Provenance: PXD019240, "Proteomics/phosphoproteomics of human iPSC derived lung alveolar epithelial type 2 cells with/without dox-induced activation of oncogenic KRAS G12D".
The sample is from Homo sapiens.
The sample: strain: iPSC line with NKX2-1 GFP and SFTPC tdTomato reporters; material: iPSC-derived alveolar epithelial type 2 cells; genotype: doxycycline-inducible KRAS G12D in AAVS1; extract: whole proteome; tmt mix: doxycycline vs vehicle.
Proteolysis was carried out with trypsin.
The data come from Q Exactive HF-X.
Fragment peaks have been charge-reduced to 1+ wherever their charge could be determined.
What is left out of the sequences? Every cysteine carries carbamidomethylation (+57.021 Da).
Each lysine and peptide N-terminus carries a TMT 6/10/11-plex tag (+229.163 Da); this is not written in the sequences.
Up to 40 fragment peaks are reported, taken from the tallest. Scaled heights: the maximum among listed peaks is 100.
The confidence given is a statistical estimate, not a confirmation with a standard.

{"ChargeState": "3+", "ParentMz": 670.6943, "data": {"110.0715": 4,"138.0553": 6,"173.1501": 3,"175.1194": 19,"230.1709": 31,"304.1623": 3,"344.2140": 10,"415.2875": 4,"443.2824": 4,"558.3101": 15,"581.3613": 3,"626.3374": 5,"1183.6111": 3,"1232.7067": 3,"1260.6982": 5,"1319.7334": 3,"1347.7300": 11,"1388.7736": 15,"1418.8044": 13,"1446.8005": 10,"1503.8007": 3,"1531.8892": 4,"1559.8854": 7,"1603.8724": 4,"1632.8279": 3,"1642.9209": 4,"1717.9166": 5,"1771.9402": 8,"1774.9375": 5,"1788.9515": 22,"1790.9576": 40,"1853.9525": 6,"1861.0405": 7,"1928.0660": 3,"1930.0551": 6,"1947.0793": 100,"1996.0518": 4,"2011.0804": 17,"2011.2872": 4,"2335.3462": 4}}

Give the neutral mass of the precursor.
Computed: 2009.061 Da. Method: (m/z − 1.00728) × 3.

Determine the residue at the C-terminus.
Arginine [R].

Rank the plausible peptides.
  NVDSSGNKSVLM[Oxidation]ER (0.99)

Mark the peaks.
y1 175.12 | intact tag 230.17 | y2 304.16 | b1 344.21 | a2 415.29 | b2 443.28 | b3 558.31 | a8 1232.71 | b8 1260.70 | a9 1319.73 | b9 1347.73 | y11-64 1388.77 | a10 1418.80 | b10 1446.80 | y12-64 1503.80 | a11 1531.89 | b11 1559.89 | b12-64 1642.92

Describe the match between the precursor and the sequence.
Referenced to the computed m/z of 670.6945, the error is -0.3 ppm.

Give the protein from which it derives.
Scaffold attachment factor B1 (SAFB, Q15424), residues 47 to 60.